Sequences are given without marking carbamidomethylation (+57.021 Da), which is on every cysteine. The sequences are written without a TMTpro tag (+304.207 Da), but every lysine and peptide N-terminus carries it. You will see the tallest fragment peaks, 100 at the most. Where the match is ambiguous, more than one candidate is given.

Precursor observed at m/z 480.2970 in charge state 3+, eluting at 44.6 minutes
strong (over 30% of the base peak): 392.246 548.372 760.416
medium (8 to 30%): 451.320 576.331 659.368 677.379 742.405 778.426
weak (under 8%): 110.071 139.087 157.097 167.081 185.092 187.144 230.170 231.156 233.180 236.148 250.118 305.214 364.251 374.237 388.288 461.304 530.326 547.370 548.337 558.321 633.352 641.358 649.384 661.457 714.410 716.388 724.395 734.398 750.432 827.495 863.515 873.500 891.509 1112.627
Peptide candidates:
1) SPSTTLPK, 0.99
Modified residues: only the fixed ones | Formula: C52[13C]14H113N11[15N]4O19 | Precursor error: +0.2 ppm | Share of listed intensity explained: 81% | Bonds covered: 6 of 7 | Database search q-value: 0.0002 | From protein: Microtubule-associated protein 4 (Map4, Q5M7W5) | Residues: 799-806 | Protein's organism: Rattus norvegicus | Neutral mass: 1437.869 Da | Residues whose order the peaks leave open: P2-S3
Fragment assignments: 451.320 [y1], 548.372 [y2], 661.457 [y3], 392.246 [b1], 576.331 [b3], 677.379 [b4], 778.426 [b5], 891.509 [b6], 558.321 [b3-18], 659.368 [b4-18], 760.416 [b5-18], 873.500 [b6-18], 364.251 [a1], 461.304 [a2], 548.337 [a3], 649.384 [a4], 750.432 [a5], 863.515 [a6], 157.097 [int. PS-28], 167.081 [int. PS-18], 185.092 [int. PS], 305.214 [intact tag]

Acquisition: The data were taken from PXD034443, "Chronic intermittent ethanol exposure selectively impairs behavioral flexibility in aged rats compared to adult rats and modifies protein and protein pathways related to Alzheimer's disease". organism=Rattus norvegicus. Peptides were produced with trypsin as the protease. Instrument: Q Exactive HF.